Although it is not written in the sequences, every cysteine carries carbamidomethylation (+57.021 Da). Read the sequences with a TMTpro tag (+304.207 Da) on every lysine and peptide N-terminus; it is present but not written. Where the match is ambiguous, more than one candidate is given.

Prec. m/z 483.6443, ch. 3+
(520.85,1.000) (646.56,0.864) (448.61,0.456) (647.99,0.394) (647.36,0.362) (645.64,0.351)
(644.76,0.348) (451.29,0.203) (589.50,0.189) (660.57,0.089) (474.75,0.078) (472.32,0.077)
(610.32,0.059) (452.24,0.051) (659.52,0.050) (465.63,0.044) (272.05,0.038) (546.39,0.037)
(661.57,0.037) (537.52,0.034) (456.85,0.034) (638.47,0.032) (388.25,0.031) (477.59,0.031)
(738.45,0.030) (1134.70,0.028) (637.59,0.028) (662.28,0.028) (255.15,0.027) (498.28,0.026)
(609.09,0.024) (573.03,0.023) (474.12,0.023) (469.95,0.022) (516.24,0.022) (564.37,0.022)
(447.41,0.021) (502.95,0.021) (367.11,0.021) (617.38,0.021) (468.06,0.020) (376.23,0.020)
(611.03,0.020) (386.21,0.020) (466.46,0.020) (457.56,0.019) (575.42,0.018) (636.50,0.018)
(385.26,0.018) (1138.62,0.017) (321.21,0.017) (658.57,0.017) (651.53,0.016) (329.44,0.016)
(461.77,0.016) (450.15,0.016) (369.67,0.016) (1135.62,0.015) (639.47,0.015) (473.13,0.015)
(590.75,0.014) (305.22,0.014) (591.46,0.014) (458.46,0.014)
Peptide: AAVAQKPR
Confidence in the match: 0.90
Also possible: none close
Intensity explained: 7%
Backbone bonds with an ion: 5 of 7
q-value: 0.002
Species: Homo sapiens
Residues whose order the peaks leave open: Q5-K6, P7-R8
Peak annotations: 272.05 y2+, 537.52 y7++, 376.23 b1+, 447.41 b2+, 546.39 b3+, 617.38 b4+, 589.50 b6++, 255.15 y2-NH3+

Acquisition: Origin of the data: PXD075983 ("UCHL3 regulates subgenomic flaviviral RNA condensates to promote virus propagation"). In terms of species, the sample is from Homo sapiens. Conditions of this sample: strain: HEK293; material: streptavidin pulldown of cell lysate; extract: biotinylated proteins (BASU proximity labelling, streptavidin enrichment); mixed conditions: ZIKV sfRNA-BoxB or control RNA motif, Zika virus or mock infection. The peptides result from digestion with trypsin. Acquisition details: instrument Q Exactive HF, fragmentation CID. Expect fragment mass errors of up to 0.5 m/z.